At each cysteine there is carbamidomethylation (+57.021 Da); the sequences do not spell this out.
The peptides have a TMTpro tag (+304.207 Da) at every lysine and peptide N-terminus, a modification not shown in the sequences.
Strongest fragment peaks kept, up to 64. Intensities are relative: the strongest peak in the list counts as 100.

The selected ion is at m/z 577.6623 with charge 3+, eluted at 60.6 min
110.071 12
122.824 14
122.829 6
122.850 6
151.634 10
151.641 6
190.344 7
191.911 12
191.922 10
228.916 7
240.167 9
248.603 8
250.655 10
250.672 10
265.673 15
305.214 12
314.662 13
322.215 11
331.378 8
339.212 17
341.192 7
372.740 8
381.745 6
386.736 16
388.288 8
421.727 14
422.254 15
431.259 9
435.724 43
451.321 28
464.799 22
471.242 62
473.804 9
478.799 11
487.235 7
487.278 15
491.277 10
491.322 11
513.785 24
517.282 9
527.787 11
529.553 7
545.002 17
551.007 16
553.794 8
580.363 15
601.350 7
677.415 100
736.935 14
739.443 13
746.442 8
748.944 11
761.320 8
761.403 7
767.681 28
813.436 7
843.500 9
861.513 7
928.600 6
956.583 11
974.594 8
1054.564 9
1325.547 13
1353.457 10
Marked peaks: y1 451.321 | y2 580.363 | y3 677.415 | y3^2+ 339.212 | b2^2+ 314.662 | b4^2+ 435.724 | b5^2+ 471.242 | b6 1054.564 | b6^2+ 527.787 | y6-NH3^2+ 487.278 | b2-H3PO4^2+ 265.673 | b3-H3PO4^2+ 322.215 | b4-H3PO4^2+ 386.736 | b5-H3PO4 843.500 | b5-H3PO4^2+ 422.254 | b6-H3PO4 956.583 | b6-H3PO4^2+ 478.799 | prec-H3PO4^3+ 545.002 | whole tag 305.214
Proposed sequence: RS(ph)LEAIPEK
Assignment confidence: secure, 99%
Modified residues: phosphorylation on S2
Backbone bonds with an ion: 6 of 8
From protein: Inactive phospholipase C-like protein 2 (Plcl2, Q8K394)

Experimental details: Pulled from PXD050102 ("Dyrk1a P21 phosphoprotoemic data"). The analysed material came from Mus musculus. Whole brains snap-frozen, trypsin-digested, fractionated by solid-phase extraction; phosphopeptides enriched by site-specific antibody immunoaffinity (protein A beads); LC-MS/MS on Orbitrap Fusion. Conditions of this sample: material: whole brain; time: postnatal day 21; extract: phosphopeptide immunoaffinity enrichment. Proteins were cut into peptides with trypsin. The spectra come from Orbitrap Fusion, and fragmentation was by HCD.